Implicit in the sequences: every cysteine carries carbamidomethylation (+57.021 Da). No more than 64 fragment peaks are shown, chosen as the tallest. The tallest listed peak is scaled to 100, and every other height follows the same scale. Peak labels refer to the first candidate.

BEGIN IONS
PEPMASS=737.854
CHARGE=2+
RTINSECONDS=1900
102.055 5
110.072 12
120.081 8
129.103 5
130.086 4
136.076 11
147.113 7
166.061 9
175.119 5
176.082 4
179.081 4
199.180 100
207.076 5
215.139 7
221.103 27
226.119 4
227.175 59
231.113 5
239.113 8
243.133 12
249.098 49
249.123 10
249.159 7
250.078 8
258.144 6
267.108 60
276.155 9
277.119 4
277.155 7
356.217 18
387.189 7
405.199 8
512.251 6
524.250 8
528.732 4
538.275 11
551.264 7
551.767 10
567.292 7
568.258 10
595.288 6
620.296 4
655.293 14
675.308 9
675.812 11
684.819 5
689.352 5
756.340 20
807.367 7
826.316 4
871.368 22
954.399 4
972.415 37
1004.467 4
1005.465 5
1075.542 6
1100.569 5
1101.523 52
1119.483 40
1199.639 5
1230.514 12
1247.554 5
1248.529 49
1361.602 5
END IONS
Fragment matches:
m/z 199.180: a2
m/z 227.175: b2
m/z 1248.529: y10
m/z 1119.483: y9
m/z 972.415: y8
m/z 871.368: y7
m/z 756.340: y6
m/z 356.217: b3
m/z 655.293: y5
m/z 1230.514: y10-H2O
m/z 243.133: LE internal
m/z 136.076: imm Y
m/z 249.123: FT internal
m/z 568.258: y4
m/z 276.155: y2
m/z 405.199: y3
m/z 120.081: imm F
m/z 387.189: y3-H2O
m/z 147.113: y1
m/z 215.139: LE-CO internal
m/z 258.144: y2-H2O
m/z 231.113: FT-H2O internal
m/z 129.103: y1-H2O
m/z 1361.602: y11
m/z 102.055: imm E
m/z 277.119: EF internal
m/z 130.086: y1-NH3
m/z 954.399: y8-H2O
Match: LLEFTDTSYEEK [firm]
Modified residues: none
Chemical formula: C66H99N13O25
Monoisotopic mass: 1473.6875 Da
From protein: Glutathione S-transferase Mu 3 (GSTM3, P21266)
Species: Homo sapiens
Precursor neutral mass: 1473.693 Da
Stretches of unproven order: none

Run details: The sample was prepared from Homo sapiens. Sample conditions: run type: fraction series; strain: MHCC97H; material: cells; health: hepatocellular carcinoma; method: Q Exactive, data-dependent LC-MS/MS; fraction: fraction 1. The method of fragmentation was HCD.